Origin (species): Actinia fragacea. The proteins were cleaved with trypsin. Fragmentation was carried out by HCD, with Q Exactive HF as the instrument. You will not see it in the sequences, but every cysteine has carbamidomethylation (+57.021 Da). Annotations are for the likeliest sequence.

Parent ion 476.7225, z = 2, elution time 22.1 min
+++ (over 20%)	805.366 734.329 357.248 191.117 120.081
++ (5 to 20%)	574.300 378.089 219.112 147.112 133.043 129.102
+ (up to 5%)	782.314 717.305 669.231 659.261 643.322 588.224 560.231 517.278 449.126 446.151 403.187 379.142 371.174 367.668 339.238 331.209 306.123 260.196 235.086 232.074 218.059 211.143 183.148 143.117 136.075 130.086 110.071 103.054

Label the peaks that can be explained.
| m/z | ion |
|---|---|
| 147.112 | y1 +K |
| 260.196 | y2 +L |
| 357.248 | y3 +P |
| 517.278 | y4 +C |
| 574.300 | y5 +G |
| 734.329 | y6 +C |
| 367.668 | y6²⁺ |
| 805.366 | y7 +A |
| 403.187 | y7²⁺ |
| 219.112 | b2 +FA |
| 379.142 | b3 +C |
| 129.102 | y1-H2O |
| 130.086 | y1-NH3 |
| 339.238 | y3-H2O |
| 717.305 | y6-NH3 |
| 191.117 | a2 |
| 183.148 | int PL-CO |
| 211.143 | int PL |
| 218.059 | int CG |
| 232.074 | int AC |
| 371.174 | int CPL |
| 378.089 | int CGC |
| 449.126 | int ACGC |
| 120.081 | imm F |
| 133.043 | imm C(cam) |

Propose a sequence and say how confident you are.
FACGCPLK [99%]

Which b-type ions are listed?
b2 and b3.

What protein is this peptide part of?
Uncharacterized protein LOC116290938 (LOC116290938, A0A6P8HMQ5, Actinia tenebrosa), residues 548 to 555; number of other genes with the same peptide: 1.

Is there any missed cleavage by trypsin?
None.

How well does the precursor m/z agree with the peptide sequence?
From the calculated m/z, 476.7226, an error of -0.2 ppm follows.